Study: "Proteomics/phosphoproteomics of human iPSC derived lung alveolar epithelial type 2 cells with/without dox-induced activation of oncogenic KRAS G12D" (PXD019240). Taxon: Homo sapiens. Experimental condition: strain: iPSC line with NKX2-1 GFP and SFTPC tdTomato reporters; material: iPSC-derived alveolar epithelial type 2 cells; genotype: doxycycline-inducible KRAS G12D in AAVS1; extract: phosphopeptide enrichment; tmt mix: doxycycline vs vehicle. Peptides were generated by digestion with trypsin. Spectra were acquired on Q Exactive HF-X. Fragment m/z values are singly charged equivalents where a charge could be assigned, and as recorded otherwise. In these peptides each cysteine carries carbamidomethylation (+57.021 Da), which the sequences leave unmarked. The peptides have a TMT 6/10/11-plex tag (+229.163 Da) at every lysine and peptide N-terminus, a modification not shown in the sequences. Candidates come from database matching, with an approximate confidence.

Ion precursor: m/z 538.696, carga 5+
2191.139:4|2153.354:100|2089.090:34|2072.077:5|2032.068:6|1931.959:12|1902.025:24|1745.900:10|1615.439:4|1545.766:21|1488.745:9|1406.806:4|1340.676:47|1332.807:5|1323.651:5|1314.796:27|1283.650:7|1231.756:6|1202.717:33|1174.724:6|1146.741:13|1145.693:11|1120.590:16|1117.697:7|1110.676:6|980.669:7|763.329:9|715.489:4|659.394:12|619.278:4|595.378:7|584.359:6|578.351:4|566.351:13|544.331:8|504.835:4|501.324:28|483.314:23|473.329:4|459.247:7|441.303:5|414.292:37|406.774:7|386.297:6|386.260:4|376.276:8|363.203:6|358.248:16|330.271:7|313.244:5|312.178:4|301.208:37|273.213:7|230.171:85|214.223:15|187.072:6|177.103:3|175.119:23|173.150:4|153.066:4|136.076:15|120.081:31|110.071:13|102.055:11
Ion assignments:
175.12,y1
312.18,y2
459.25,y3
619.28,y4
763.33,y6
1120.59,y7
1283.65,y8
1340.68,y9
1902.03,y12
301.21,b1
414.29,b2
501.32,b3
659.39,b5
1145.69,b7
1202.72,b8
1406.81,b10
1323.65,y9-NH3
483.31,b3-H2O
584.36,b4-H2O
273.21,a1
386.30,a2
473.33,a3
1117.70,a7
1174.72,a8
187.07,int(GE)
544.33,int(GEK)
578.35,int(GYK)
102.06,immonium E
110.07,immonium H
120.08,immonium F
136.08,immonium Y
230.17,cleaved tag
Proposed peptides: {"ALSTGEKGFGYKGSCFHR": "99%"}
Modifications: only the fixed ones; Explained intensity: 59%; Cleavages seen: 15 of 17; From protein: Peptidyl-prolyl cis-trans isomerase A (PPIA, P62937); Protein's organism: Homo sapiens; Order not fixed by the main ion series: T4-G5, G13-S14